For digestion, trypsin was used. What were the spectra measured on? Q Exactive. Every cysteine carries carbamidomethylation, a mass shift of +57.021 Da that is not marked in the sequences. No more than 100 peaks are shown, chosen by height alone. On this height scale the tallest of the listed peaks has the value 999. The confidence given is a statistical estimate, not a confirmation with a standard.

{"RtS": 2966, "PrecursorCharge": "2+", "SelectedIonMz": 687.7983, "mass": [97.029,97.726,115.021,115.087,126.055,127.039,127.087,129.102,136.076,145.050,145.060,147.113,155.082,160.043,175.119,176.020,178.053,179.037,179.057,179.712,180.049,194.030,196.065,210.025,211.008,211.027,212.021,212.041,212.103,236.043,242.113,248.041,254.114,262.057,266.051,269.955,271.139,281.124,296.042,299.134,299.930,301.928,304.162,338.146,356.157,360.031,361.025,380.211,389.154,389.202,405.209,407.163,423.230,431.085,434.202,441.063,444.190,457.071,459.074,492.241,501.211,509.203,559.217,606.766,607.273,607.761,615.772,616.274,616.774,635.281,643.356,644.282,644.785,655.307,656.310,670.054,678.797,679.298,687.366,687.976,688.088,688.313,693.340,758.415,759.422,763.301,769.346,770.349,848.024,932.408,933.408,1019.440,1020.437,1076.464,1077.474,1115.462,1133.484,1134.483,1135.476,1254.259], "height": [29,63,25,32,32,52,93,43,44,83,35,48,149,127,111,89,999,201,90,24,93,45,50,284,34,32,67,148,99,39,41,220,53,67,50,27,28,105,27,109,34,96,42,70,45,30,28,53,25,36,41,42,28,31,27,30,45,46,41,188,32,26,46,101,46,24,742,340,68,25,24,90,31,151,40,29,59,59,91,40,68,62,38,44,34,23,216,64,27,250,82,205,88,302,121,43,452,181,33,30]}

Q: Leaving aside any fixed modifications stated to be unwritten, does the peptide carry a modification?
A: Nope.

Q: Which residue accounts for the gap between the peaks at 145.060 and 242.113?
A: Here the gap is 97.053, a match for proline (P) with its residue mass of 97.053.

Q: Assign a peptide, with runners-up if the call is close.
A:
- SGPGGSYNYSTER (confident)

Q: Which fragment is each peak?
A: internal GP-CO (127.087); imm. Y (136.076); b(2) (145.060); internal GP (155.082); y(1) (175.119); internal GPG (212.103); b(3) (242.113); a(4) (271.139); b(4)-H2O (281.124); b(4) (299.134); y(2) (304.162); b(5)-H2O (338.146); b(5) (356.157); y(3) (405.209); y(4) (492.241); y(11)-H2O^2 (606.766); y(11)-H2O^2 13C (607.273); y(11)^2 (615.772); y(11)^2 13C (616.274); y(11)^2 13C2 (616.774); y(12)-H2O^2 (635.281); y(12)^2 (644.282); y(12)^2 13C (644.785); y(5) (655.307); y(5) 13C (656.310); p-H2O^2 (678.797); p-H2O^2 13C (679.298); y(6) (769.346); y(6) 13C (770.349); y(7) (932.408); y(7) 13C (933.408); y(8) (1019.440); y(8) 13C (1020.437); y(9) (1076.464); y(9) 13C (1077.474); y(10) (1133.484); y(10) 13C (1134.483)

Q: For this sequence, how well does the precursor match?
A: The m/z calculates to 687.7997, so the error is -2.0 ppm.

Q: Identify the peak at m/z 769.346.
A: m/z 769.346 is labelled y(6), which refers to the last 6 residues (NYSTER), charge 1+.

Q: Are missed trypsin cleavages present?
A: Count: 0.